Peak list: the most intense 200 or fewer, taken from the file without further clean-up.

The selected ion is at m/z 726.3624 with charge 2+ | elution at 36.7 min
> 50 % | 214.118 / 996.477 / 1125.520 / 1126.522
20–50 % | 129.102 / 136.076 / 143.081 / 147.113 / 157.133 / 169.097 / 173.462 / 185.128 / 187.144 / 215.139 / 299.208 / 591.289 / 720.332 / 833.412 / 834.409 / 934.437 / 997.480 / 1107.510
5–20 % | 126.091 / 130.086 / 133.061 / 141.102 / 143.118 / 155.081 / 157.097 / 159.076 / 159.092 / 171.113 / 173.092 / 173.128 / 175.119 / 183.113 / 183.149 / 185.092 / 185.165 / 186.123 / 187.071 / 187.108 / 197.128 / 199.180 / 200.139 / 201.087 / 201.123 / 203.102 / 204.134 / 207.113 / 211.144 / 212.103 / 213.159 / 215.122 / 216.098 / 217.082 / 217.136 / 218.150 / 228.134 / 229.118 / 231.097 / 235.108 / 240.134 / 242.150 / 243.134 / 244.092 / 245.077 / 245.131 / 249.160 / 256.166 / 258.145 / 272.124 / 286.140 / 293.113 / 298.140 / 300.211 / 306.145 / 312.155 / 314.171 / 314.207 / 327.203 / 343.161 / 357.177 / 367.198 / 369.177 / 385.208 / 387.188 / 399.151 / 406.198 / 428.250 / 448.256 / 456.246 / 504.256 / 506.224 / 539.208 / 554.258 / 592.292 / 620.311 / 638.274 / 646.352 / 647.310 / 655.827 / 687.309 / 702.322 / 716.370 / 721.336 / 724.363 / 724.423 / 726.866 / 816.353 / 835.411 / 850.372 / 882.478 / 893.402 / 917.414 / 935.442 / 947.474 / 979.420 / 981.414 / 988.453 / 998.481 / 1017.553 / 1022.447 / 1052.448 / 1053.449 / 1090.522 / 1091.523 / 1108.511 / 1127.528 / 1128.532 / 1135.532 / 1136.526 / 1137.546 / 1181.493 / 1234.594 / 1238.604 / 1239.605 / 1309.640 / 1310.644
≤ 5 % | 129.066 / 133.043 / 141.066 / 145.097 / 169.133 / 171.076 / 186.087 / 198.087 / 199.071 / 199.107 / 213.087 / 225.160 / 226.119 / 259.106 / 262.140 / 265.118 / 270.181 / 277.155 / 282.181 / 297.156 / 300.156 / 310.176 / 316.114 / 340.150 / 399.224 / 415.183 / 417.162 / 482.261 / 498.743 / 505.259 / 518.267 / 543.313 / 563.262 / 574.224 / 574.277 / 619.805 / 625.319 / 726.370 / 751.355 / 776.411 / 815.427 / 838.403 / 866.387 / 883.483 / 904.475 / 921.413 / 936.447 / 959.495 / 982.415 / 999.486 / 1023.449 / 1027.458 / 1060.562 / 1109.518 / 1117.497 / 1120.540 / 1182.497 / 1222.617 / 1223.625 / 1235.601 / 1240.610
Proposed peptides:
1) AAAIEYLESHGYK [99%]
Mods: none; Molecular formula: C66H98N16O21; Monoisotopic mass: 1450.7092 Da; Precursor mass error: +0.7 ppm; Matched intensity: 54%; Bond coverage: 11 of 12; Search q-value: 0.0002; Observed mass: 1450.710 Da; Order taken from the database: none
Assignments: 129.102 y1-H2O, 130.086 y1-NH3, 136.076 immonium Y, 143.081 b2, 147.113 y1, 157.133 internal-AI-CO, 185.128 internal-AI, 186.123 a3, 199.071 internal-ES-H2O, 214.118 b3, 215.122 b3 13C, 215.139 internal-IE-CO, 217.082 internal-ES, 243.134 internal-IE, 249.160 internal-YL-CO, 256.166 internal-AAI, 265.118 internal-EY-CO, 277.155 internal-YL, 293.113 internal-EY, 299.208 a4, 300.211 a4 13C, 310.176 y2, 314.171 internal-AIE, 327.203 b4, 367.198 y3, 385.208 internal-AAIE, 406.198 internal-IEY, 428.250 a5, 456.246 b5, 498.743 y8 2+, 504.256 y4, 505.259 y4 13C, 554.258 y9-H2O 2+, 563.262 y9 2+, 591.289 y5, 592.292 y5 13C, 619.805 y10 2+, 620.311 y10 2+ 13C, 702.322 y6-H2O, 720.332 y6, 721.336 y6 13C, 833.412 y7, 834.409 y7 13C, 835.411 y7 13C2, 996.477 y8, 997.480 y8 13C, 998.481 y8 13C2, 999.486 y8 13C3, 1107.510 y9-H2O, 1108.511 y9-H2O 13C, 1109.518 y9-H2O 13C2, 1125.520 y9, 1126.522 y9 13C, 1127.528 y9 13C2, 1128.532 y9 13C3, 1238.604 y10, 1239.605 y10 13C, 1240.610 y10 13C2, 1309.640 y11, 1310.644 y11 13C

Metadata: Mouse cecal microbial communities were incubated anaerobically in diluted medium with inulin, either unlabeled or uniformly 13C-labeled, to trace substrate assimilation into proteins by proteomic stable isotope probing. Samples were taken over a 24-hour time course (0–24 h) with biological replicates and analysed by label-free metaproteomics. The enzyme used for digestion was trypsin. MS/MS on Orbitrap Fusion, fragmentation by HCD.